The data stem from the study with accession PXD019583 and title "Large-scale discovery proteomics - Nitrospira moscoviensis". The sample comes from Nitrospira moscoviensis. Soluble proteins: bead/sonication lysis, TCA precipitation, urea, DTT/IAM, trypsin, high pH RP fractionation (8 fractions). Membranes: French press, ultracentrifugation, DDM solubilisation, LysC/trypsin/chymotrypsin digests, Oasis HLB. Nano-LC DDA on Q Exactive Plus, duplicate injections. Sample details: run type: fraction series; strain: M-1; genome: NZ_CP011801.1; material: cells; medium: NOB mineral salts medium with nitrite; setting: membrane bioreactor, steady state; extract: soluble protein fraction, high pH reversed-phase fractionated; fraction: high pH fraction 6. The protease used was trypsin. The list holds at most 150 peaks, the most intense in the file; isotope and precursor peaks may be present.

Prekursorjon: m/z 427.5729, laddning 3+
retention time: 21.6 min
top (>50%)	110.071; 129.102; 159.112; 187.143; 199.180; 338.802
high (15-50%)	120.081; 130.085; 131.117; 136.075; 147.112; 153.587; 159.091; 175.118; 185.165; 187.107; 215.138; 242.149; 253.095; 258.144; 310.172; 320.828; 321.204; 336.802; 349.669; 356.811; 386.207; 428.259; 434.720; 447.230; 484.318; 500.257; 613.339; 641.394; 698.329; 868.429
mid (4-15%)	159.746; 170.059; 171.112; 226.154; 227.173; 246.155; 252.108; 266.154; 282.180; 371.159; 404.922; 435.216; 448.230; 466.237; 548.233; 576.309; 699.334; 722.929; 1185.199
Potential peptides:
1. ILSVAVHNHYK: secure, 99%
Modifications: none
Molecular formula: C59H93N17O15
Mass error: -5.3 ppm
Intensity explained: 35%
Bond coverage: 6 of 10
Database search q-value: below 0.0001
Stretches of unproven order: S3-V4, A5-V6, H7-N8
Fragment ions:
immonium H	110.071
a_2	199.180
y_1-H2O	129.102
y_1	147.112
y_7	868.429
int. SVA	258.144
y_5	698.329
immonium Y	136.075
y_2	310.172
y_7^2+	434.720
y_1-NH3	130.085
y_3	447.230
y_5^2+	349.669
b_2	227.173
y_5 M+1	699.334